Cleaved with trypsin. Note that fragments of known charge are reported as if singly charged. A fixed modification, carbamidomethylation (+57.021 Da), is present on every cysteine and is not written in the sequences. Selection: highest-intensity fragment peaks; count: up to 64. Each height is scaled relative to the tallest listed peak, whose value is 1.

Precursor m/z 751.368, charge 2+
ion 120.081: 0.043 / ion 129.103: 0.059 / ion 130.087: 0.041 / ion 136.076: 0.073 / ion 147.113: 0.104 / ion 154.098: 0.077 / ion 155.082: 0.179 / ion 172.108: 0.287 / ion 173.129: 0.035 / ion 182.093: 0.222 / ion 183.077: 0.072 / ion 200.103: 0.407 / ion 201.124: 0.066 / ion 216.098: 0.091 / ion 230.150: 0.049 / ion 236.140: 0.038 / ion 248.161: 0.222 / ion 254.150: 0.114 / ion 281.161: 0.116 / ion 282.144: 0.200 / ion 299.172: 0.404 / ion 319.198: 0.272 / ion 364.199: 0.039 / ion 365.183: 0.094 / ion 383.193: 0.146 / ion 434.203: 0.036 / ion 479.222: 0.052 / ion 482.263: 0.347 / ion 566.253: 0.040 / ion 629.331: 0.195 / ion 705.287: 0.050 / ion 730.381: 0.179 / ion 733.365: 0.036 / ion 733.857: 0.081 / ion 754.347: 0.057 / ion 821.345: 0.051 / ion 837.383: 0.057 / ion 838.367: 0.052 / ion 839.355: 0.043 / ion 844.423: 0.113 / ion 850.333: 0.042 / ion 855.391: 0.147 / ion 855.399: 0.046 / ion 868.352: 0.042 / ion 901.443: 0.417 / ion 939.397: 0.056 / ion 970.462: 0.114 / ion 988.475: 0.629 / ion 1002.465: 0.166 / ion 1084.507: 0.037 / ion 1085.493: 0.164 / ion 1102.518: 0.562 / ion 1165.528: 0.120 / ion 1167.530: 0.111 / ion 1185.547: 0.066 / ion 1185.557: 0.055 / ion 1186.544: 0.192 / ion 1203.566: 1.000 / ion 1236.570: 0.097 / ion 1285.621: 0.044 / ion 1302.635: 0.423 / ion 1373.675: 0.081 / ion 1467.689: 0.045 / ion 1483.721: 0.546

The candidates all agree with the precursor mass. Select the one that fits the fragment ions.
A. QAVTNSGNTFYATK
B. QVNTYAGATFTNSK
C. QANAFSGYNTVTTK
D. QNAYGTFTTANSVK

Answer: A (QAVTNSGNTFYATK).

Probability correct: 0.99
Fragment annotation: 120.081 is imm F | 129.103 is y1-H2O | 130.087 is y1-NH3 | 136.076 is imm Y | 147.113 is y1 | 172.108 is a2 | 173.129 is int(VT-CO) | 182.093 is b2-H2O | 183.077 is b2-NH3 | 200.103 is b2 | 201.124 is int(VT) | 216.098 is int(TN) | 230.150 is y2-H2O | 248.161 is y2 | 281.161 is b3-H2O | 282.144 is b3-NH3 | 299.172 is b3 | 319.198 is y3 | 383.193 is b4-NH3 | 482.263 is y4 | 629.331 is y5 | 730.381 is y6 | 754.347 is b8-H2O | 844.423 is y7 | 855.399 is b9-H2O | 901.443 is y8 | 970.462 is y9-H2O | 988.475 is y9 | 1002.465 is b10-H2O | 1084.507 is y10-H2O | 1085.493 is y10-NH3 | 1102.518 is y10 | 1165.528 is b11-H2O | 1185.557 is y11-H2O | 1186.544 is y11-NH3 | 1203.566 is y11 | 1236.570 is b12-H2O | 1302.635 is y12 | 1373.675 is y13